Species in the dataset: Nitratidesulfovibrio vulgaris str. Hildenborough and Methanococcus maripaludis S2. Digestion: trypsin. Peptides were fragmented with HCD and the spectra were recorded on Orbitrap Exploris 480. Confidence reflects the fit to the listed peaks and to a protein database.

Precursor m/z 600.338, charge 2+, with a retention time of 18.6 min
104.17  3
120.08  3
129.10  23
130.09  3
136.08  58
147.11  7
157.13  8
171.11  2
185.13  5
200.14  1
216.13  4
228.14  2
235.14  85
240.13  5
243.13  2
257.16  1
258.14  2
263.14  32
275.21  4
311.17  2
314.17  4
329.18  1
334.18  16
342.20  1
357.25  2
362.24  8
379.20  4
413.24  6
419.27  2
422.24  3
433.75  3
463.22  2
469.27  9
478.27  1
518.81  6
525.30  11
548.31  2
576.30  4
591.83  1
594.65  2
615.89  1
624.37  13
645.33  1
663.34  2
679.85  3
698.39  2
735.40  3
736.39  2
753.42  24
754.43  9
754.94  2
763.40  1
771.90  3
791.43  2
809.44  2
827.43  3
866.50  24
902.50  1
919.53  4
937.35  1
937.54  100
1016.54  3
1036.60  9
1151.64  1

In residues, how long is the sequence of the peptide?
It contains 10 residues.

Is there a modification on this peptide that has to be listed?
No, there is none to report.

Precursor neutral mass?
The neutral mass is 1198.661 Da, from (m/z − 1.00728) × 2.

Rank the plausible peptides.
{"YVALEVYSKK": "very high, 99%"}

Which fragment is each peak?
147.11,y1
275.21,y2
362.24,y3
525.30,y4
624.37,y5
753.42,y6
866.50,y7
433.75,y7++
937.54,y8
469.27,y8++
1036.60,y9
518.81,y9++
263.14,b2
334.18,b3
576.30,b5
129.10,y1-H2O
130.09,y1-NH3
735.40,y6-H2O
736.39,y6-NH3
919.53,y8-H2O
235.14,a2
548.31,a5
591.83,precursor-NH3++
157.13,internal-AL-CO
171.11,internal-VA
185.13,internal-AL
216.13,internal-SK
243.13,internal-LE
314.17,internal-ALE
342.20,internal-LEV
379.20,internal-YSK
413.24,internal-VALE
478.27,internal-VYSK
136.08,imm(Y)

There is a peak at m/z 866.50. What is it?
m/z 866.50 is identified as y7, representing the last 7 residues (LEVYSKK), charge 1+.

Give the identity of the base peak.
The ion y8 accounts for m/z 937.54: the last 8 residues (ALEVYSKK), charge 1+.